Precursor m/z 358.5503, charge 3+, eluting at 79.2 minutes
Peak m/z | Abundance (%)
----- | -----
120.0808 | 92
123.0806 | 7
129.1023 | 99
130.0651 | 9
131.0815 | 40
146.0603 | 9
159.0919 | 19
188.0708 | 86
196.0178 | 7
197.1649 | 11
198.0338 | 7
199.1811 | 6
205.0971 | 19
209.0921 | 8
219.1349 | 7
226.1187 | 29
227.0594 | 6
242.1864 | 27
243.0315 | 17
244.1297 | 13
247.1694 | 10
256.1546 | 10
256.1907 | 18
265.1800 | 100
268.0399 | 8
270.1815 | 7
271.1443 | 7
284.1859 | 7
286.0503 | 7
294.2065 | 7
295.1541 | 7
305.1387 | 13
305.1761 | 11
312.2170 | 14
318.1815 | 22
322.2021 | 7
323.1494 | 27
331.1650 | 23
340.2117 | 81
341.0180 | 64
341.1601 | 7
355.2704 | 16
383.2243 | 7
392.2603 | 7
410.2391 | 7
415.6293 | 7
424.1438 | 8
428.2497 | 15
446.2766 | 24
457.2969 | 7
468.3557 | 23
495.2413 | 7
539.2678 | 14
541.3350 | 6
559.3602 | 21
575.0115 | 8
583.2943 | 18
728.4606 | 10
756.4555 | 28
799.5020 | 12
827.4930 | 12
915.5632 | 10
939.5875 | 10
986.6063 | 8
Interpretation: SADKLIKIW
Certainty: 85%
Other contenders: SVQISLKIW (prob. 15%)
Different peptides fit this precursor.
Chemical formula: C51H84N12O13
Intensity explained: 16%
Protein match: WD repeat-containing protein 5 (WDR5, P61964)
Order not shown by the fragments: D3-L5
Labelled peaks for the first candidate:
mz,ion
131.0815,a2
159.0919,Imm-W
205.0971,y1
318.1815,y2
392.2603,y6-NH3^2
446.2766,y3
559.3602,y4
756.4555,b7
915.5632,y7
986.6063,y8

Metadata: The sample was taken from Homo sapiens. Sample conditions: material: primary tumor tissue (colon); clinical group: colorectal adenocarcinoma; extract: HLA class I peptides (W6/32 immunoprecipitation). The peptides went into the measurement without being digested by a protease. MS instrument: Orbitrap Ascend.